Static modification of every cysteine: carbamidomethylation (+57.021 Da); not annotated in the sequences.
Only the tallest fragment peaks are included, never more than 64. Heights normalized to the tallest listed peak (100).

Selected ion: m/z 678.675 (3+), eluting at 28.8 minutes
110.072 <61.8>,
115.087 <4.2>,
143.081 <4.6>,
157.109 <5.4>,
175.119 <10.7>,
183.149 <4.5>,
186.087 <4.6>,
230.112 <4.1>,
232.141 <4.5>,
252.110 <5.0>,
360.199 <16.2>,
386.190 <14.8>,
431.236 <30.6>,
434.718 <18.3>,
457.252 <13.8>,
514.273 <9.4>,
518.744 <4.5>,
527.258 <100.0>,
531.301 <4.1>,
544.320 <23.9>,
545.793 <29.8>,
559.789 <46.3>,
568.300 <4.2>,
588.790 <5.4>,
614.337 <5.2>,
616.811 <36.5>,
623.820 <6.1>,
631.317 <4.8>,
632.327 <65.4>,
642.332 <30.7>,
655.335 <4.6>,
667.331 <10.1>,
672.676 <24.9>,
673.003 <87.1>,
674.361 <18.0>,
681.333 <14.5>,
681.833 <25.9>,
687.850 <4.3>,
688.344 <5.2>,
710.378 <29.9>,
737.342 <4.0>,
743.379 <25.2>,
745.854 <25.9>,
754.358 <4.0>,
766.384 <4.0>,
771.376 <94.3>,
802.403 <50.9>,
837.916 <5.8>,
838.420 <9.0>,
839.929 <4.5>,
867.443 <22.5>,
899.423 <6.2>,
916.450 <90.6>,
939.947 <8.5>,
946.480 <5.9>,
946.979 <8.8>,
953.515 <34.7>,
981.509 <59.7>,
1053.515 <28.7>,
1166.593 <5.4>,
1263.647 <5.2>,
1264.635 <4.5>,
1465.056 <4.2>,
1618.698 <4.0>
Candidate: RAASAGQEPLHNEELAGAGR
Confidence: 0.99
Close rivals: none close
Modified residues: none
Matched intensity: 83%
Neutral mass: 2033.003 Da
Marked peaks: 110.072 [Imm-H]; 115.087 [internal AA-28]; 143.081 [internal AA]; 157.109 [y1-18]; 175.119 [y1]; 186.087 [internal GQ]; 230.112 [internal AAS]; 232.141 [y2]; 252.110 [internal HN]; 360.199 [y4]; 386.190 [b8^2+]; 431.236 [y5]; 434.718 [b9^2+]; 457.252 [b5]; 514.273 [b6]; 518.744 [y10-17^2+]; 527.258 [y10^2+]; 544.320 [y6]; 559.789 [b11^2+]; 614.337 [a7]; 616.811 [b12^2+]; 623.820 [y12-17^2+]; 632.327 [y12^2+]; 642.332 [b7]; 672.676 [p-18^3+]; 673.003 [p-17^3+]; 681.333 [b13^2+]; 737.342 [b14-17^2+]; 743.379 [a8]; 745.854 [b14^2+]; 771.376 [b8]; 802.403 [y8]; 837.916 [b16^2+]; 838.420 [b16^2+ 13C]; 899.423 [y9-17]; 916.450 [y9]; 953.515 [a10]; 981.509 [b10]; 1053.515 [y10]; 1166.593 [y11]; 1263.647 [y12]

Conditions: Biological source: Homo sapiens. How were the ions fragmented? By HCD.